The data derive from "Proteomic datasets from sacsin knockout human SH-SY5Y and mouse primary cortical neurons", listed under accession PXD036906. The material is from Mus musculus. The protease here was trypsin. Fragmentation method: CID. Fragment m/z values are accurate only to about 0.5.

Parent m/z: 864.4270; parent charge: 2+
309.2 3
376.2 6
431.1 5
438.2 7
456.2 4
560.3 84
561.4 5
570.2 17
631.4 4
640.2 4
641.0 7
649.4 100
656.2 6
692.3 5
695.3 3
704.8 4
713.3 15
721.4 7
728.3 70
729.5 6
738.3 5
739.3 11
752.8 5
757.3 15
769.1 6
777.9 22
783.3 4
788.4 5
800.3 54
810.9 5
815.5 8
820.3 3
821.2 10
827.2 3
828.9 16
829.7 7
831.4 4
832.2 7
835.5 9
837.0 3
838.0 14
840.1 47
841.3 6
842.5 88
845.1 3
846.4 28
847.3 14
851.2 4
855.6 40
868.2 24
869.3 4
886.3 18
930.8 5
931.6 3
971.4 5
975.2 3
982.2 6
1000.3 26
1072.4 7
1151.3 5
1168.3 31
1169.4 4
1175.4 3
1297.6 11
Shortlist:
* (+42.01)-MEQPQTENPAPSK(+229.16) | very high, 99%
Chemical formula: C70[13C]4H119N18[15N]O26S; Calculated monoisotopic mass: 1726.8399 Da; Precursor error: -0.3 ppm; Intensity explained: 63%; Bonds covered: 10 of 12; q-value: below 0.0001; From protein: Ubiquitin carboxyl-terminal hydrolase MINDY-1 (Mindy1, Q76LS9); Location: 1-13; Order taken from the database: P4-Q5, P11-S12
Peak assignments:
y1+	376.2
y3+	560.3
y4+	631.4
y5+	728.3
y6+	842.5
y7+	971.4
y8+	1072.4
y10+	1297.6
y10++	649.4
y11++	713.3
y12++	777.9
b3+	431.1
b5+	656.2
b6+	757.3
b7+	886.3
b8+	1000.3
b10+	1168.3
b6-H2O+	739.3
b7-H2O+	868.2
b10-NH3+	1151.3
prec-H2O++	855.6
y3+ 13C	561.4
y5+ 13C	729.5
b10+ 13C	1169.4